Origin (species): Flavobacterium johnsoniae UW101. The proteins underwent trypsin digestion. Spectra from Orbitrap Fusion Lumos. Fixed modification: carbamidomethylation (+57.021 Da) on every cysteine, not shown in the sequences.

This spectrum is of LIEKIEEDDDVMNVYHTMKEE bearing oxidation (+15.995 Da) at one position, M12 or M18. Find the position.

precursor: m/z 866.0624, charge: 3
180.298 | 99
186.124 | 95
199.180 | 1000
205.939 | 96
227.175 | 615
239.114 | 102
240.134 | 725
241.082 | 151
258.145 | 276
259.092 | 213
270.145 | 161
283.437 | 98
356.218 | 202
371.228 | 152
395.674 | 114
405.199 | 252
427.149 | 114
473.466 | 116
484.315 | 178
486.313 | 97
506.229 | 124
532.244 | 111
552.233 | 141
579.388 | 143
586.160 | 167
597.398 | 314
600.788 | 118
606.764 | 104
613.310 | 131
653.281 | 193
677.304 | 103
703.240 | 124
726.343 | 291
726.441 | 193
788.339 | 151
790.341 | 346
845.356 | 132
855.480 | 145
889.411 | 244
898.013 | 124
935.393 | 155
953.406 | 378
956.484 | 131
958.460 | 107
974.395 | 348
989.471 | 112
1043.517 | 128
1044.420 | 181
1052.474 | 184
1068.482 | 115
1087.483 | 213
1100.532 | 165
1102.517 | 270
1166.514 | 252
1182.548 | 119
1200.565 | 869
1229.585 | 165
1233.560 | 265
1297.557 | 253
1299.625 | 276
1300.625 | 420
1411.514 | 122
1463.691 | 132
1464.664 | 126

The site that agrees with y6 at 790.341, y7 at 953.406 and y9 at 1166.514 is M18 and not M12. The modification sits at M18, so the peptide is LIEKIEEDDDVMNVYHTM[+15.9949]KEE.

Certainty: high
Fragment ions:
  199.180 a2
  1200.565 b10
  240.134 int. EK-H2O
  227.175 b2
  953.406 y7
  790.341 y6
  597.398 b5
  726.343 y6-CH4SO
  258.145 int. EK
  1299.625 b11
  1102.517 y9-CH4SO
  1233.560 y10-CH4SO
  1297.557 y10
  405.199 y3
  1166.514 y9
  889.411 y7-CH4SO
  259.092 y2-H2O
  356.218 b3
  653.281 y5
  726.441 b6
  1052.474 y8
  484.315 b4
  935.393 y7-H2O
  371.228 int. IEK
  855.480 b7
  579.388 b5-H2O
  552.233 y4
  506.229 int. TM[+15.9949]KE
  1182.548 b10-H2O
  600.788 b10(2+)
  395.674 y6(2+)
  239.114 int. HT
Likely also present: TPAYAEGSGQYANYLK, charge 2, m/z 866.91; its peaks: b3 270.145, y8 956.484, y9 1043.517, y10 1100.532, y11 1229.585, y12 1300.625, y13 1463.691